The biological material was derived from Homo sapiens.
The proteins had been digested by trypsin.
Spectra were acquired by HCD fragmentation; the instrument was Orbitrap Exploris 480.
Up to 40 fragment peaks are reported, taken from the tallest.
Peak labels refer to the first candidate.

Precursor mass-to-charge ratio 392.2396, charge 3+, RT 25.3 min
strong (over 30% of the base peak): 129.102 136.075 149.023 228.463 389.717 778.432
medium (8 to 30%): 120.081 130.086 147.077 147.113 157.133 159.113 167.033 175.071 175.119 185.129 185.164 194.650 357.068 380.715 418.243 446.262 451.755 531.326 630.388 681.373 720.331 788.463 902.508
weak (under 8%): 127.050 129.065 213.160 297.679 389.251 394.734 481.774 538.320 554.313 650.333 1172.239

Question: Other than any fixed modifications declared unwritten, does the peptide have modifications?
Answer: No modification to report.

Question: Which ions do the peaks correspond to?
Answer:
y1: 147.11
y5^2: 297.68
y6: 681.37
y7: 778.43
y7^2: 389.72
y8^2: 446.26
y9^2: 481.77
y10^2: 538.32
b2: 213.16
y1-H2O: 129.10
y1-NH3: 130.09
y7-H2O^2: 380.72
a2: 185.16

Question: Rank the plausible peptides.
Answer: VLALPSHRGPK
Estimated probability: 0.99
Not ruled out: nothing close